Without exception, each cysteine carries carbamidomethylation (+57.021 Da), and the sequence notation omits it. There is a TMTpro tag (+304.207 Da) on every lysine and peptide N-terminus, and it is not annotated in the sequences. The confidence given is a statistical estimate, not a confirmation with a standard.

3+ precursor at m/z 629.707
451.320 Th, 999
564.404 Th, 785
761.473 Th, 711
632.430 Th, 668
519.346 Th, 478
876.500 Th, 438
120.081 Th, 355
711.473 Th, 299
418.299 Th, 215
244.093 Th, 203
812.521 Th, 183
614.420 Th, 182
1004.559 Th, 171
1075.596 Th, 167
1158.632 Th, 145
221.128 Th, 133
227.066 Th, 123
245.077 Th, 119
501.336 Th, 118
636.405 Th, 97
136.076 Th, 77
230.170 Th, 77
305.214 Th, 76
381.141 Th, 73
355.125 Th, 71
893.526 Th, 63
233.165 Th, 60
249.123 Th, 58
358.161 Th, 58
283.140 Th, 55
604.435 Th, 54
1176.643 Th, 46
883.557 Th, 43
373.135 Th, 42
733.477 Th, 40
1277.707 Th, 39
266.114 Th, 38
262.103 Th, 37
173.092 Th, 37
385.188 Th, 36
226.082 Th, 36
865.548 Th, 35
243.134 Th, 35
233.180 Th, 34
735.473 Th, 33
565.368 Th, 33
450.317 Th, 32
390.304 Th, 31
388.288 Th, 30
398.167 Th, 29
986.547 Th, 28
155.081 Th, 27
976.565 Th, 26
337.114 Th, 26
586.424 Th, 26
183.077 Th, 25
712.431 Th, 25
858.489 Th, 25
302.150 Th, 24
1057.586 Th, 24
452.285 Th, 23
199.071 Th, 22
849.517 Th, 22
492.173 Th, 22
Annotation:
120.08,F immonium
155.08,int. AT-H2O
173.09,int. AT
221.13,int. TF-CO
227.07,int. ED-H2O
243.13,int. IE
244.09,int. DQ
245.08,int. ED
249.12,int. TF
305.21,tag ion
355.13,int. EDQ-H2O
358.16,int. IED
373.14,int. EDQ
390.30,a_1
418.30,b_1
451.32,y_1
501.34,b_2-H2O
519.35,b_2
564.40,y_2
604.44,a_3
614.42,b_3-H2O
632.43,b_3
711.47,y_3
733.48,a_4
761.47,b_4
812.52,y_4
858.49,b_5-H2O
865.55,y_5-H2O
876.50,b_5
883.56,y_5
976.57,a_6
986.55,b_6-H2O
1004.56,b_6
1057.59,b_7-H2O
1075.60,b_7
1158.63,b_8-H2O
1176.64,b_8
Call: LTIEDQATFIK
Match confidence: 99%
Mods: only the fixed ones | Chemical formula: C74[13C]14H145N15[15N]4O25 | Matched intensity: 87% | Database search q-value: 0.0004 | Source protein: Dystroglycan 1 (DAG1, A0A9F2KW30) | Protein positions: 775-785 | Organism: Python bivittatus | Measured neutral mass: 1886.099 Da | Residues the ladder does not order: none

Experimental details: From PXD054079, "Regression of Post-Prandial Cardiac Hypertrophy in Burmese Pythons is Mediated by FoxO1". The analysed material came from Python bivittatus. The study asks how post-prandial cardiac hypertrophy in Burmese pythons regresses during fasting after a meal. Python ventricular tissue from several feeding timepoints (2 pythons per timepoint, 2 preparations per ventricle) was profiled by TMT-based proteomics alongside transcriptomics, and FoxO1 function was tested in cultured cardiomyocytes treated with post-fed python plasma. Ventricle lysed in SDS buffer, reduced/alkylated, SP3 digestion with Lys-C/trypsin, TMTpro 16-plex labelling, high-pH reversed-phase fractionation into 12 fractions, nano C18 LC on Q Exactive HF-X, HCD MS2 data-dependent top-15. Sample conditions: material: heart ventricle tissue; mixed: pooled feeding timepoints (TMT multiplex). The peptides result from digestion with trypsin. What were the spectra measured on? Q Exactive HF-X. Fragment peaks have been charge-reduced to 1+ wherever their charge could be determined.